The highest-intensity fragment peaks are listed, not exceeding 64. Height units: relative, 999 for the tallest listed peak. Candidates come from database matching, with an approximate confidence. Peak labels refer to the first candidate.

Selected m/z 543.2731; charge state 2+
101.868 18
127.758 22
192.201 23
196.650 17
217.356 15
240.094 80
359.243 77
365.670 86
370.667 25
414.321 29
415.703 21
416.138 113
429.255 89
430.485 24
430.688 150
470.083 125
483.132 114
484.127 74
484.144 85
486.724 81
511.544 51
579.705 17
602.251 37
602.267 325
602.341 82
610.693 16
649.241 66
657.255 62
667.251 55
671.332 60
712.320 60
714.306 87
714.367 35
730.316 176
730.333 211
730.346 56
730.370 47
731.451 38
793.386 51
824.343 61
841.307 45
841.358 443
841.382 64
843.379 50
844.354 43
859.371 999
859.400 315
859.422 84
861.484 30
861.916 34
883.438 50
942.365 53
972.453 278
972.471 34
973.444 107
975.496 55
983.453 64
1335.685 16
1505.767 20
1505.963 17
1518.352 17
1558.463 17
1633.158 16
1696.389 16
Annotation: 359.243 y_3 +ALR; 602.267 y_4 +Y[+79.9663]; 730.333 y_5 +Q; 365.670 y_5++; 859.371 y_6 +E; 972.453 y_7 +I; 486.724 y_7++; 841.358 y_6-H2O
Putative IDs:
* LIEQY[+79.9663]ALR (confident)
Molecular formula: C46H77N12O16P
Monoisotopic mass: 1084.5318 Da
Explained intensity: 44%
Cleavages seen: 5 of 7
Protein: Gamma-taxilin (TXLNG, Q9NUQ3)

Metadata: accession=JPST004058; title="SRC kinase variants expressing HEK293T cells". The sample was obtained from Homo sapiens. Conditions of this sample: strain: HEK293T; material: cell lysate; extract: TiO2 phosphopeptide enrichment. The digesting enzyme was trypsin.